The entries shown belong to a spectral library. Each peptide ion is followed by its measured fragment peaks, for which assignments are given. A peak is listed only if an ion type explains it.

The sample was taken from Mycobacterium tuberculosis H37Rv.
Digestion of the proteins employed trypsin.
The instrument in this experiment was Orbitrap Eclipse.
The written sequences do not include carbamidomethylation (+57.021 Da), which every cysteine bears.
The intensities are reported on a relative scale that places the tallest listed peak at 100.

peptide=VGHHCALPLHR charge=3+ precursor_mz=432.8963
110.0705 46 H immonium
129.1013 14 a(2)
158.0910 12 y(1)-NH3
175.1181 57 y(1)
261.6598 17 y(4)^2+
294.1570 9 b(3)
312.1763 18 y(2)
331.6445 17 b(6)^2+
348.1998 13 internal-PLH
425.2609 14 y(3)
505.2833 13 y(4)-NH3
522.3116 100 y(4)
634.2855 13 a(6)
662.2804 19 b(6)
Estimated confidence: very high

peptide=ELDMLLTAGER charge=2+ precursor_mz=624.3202
175.1192 67 y(1)
215.1394 73 a(2)
340.1516 49 b(3)-H2O
358.1614 26 b(3)
432.2220 22 y(4)
533.2700 70 y(5)
646.3529 100 y(6)
759.4341 55 y(7)
890.4846 37 y(8)
1005.5042 66 y(9)
Estimated confidence: very high

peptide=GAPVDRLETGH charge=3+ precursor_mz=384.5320
110.0711 100 H immonium
112.0867 12 R-NH3 immonium
129.0658 11 b(2)
156.0766 99 y(1)
213.0982 25 y(2)
341.8468 38 y(9)^3+
356.6932 18 y(6)^2+
414.2057 36 y(7)^2+
425.1825 11 y(4)-H2O
463.7394 83 y(8)^2+
512.2667 15 y(9)^2+
827.4047 14 y(7)
Estimated confidence: very high